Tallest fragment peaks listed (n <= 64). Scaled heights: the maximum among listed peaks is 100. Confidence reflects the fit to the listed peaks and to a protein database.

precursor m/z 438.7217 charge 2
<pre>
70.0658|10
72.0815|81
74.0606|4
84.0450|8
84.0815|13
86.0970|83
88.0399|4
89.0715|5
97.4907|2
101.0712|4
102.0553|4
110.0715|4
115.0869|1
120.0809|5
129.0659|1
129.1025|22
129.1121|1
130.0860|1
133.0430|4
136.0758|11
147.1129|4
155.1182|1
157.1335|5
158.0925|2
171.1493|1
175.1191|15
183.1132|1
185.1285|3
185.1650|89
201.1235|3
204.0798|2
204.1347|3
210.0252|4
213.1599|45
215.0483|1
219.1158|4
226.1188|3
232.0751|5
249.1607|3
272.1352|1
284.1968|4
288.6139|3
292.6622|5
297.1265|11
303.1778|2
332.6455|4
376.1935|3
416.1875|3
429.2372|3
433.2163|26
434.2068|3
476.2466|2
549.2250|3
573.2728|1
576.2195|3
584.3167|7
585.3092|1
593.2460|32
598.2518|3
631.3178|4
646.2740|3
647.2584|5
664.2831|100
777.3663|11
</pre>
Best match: VLAC[+57.0215]GSNR
Reliability: almost certain
Formula: C34H61N13O12S; Calculated monoisotopic mass: 875.4283 Da; Error: +0.6 ppm; Share of listed intensity explained: 77%; Source protein: Serine/threonine-protein kinase Nek8 (Nek8, Q91ZR4); Protein positions: 522-529; Precursor neutral mass: 875.429 Da
Marked peaks:
175.1191 → y1 +R
376.1935 → y3 +SN
433.2163 → y4 +G
593.2460 → y5 +C[+57.0215]
297.1265 → y5(2+)
664.2831 → y6 +A
332.6455 → y6(2+)
777.3663 → y7 +L
213.1599 → b2 +VL
284.1968 → b3 +A
158.0925 → y1-NH3
272.1352 → y2-NH3
416.1875 → y4-NH3
576.2195 → y5-NH3
288.6139 → y5-NH3(2+)
646.2740 → y6-H2O
647.2584 → y6-NH3
185.1650 → a2
157.1335 → LA-CO internal
185.1285 → LA internal
204.0798 → AC[+57.0215]-CO internal
232.0751 → AC[+57.0215] internal
72.0815 → V immonium
86.0970 → L/I immonium
129.1121 → R immonium
133.0430 → C(cam) immonium

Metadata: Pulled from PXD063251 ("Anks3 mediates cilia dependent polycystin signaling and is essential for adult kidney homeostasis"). The biological material was derived from Mus musculus. Recorded for this sample: strain: Pkd1 flox/flox; Pax8rtTA; TetOCre; material: primary kidney cell culture; extract: anti-Anks3 immunoprecipitate, 75 kDa gel band. The protease here was trypsin. Instrument = Q Exactive Plus.